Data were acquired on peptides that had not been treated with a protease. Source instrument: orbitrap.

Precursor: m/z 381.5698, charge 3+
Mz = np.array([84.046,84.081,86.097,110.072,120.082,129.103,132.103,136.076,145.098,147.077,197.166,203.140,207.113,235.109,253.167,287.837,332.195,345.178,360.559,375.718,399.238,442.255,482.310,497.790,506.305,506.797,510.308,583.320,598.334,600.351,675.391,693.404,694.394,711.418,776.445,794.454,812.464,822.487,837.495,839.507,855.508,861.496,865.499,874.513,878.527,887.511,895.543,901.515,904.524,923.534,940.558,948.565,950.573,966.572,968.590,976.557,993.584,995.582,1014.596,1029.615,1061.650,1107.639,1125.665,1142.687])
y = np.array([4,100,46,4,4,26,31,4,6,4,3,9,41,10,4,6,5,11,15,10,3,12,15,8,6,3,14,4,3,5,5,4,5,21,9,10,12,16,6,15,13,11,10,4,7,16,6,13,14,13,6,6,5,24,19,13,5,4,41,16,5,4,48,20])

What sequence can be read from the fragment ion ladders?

Taking the precursor at m/z 381.5698 with its charge of 3+, we get a neutral mass of 1141.688 Da.

Reading from the C-terminal end, the y series starts at water plus a proton (19.018):
y1 132.103: +113.085 = L/I
y2 203.140: +71.037 = A
y ion 901.515: +698.375 = a stretch that the mass alone does not identify
y ion 1014.596: +113.081 = L/I
Step from the final y ion to the whole peptide (MH+): 128.10 = K

b ladder, read from the N-terminal end, beginning with a proton (1.007):
b ion 711.418: +710.411 = a stretch that the mass alone does not identify
b ion 839.507: +128.089 = K
b ion 940.558: +101.051 = T
Last b ion to MH+ minus water: 184.13 = a gap (could be A + L/I, in either order)

The complement of y 901.515 lies 469.23 from b 711.418: a stretch that the mass alone does not identify

Putting the steps together: KL[469.23]KTAL. This is not a full sequence. Any L could be I.

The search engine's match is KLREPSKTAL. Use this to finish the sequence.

469.23: REPS, 469.228 by calculation
The peptide's calculated mass is 1141.682 Da.

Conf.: very high, 99%
Explained peaks: y1 (132.103) | y2 (203.140) | y8 (901.515) | y9 (1014.596) | b6 (711.418) | b7 (839.507) | b8 (940.558) | b9++ (506.305) | y8-H2O++ (442.255) | b4-NH3 (510.308) | b6-H2O (693.404) | b6-NH3 (694.394) | b7-NH3 (822.487) | b8-NH3 (923.534) | b9-H2O (993.584) | b9-NH3++ (497.790) | p (1142.687) | internal LRE (399.238) | immonium E-H2O (84.046) | immonium K-NH3 (84.081) | immonium L/I (86.097)